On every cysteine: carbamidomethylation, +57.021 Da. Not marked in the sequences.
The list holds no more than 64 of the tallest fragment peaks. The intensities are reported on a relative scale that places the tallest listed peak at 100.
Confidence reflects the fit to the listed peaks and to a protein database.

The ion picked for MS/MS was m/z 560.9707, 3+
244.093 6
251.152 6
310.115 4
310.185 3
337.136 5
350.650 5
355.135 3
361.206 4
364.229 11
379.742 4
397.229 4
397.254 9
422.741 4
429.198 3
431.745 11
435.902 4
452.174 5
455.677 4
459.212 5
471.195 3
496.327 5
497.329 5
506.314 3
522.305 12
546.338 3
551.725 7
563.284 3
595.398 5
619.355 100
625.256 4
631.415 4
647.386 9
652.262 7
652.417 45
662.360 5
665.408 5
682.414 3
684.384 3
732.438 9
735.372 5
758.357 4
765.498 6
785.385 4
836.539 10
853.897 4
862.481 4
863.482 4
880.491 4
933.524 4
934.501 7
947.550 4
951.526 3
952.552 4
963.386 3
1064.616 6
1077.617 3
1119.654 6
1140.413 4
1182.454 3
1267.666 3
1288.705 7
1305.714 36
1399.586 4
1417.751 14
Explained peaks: 397.25 y3; 496.33 y4; 595.40 y5; 652.42 y6; 765.50 y7; 836.54 y8; 1305.71 y12; 947.55 y9-H2O; 1288.71 y12-NH3; 1417.75 y13-NH3
Assignment: VFEPNEEALGVVLHK [near certain, 99%]
Monoisotopic mass: 1679.8883 Da; Precursor error: +1.2 ppm; Matched intensity: 28%; From protein: Mitochondrial import inner membrane translocase subunit TIM44 (TIMM44, O43615); Organism: Homo sapiens; Stretches of unproven order: V1-E3, P4-E7, L13-K15

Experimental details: Source organism: Homo sapiens. The digest was prepared with trypsin. Analysis was carried out on timsTOF Pro. Multiply charged fragments may be listed at their singly charged m/z, since the data were charge-deconvoluted.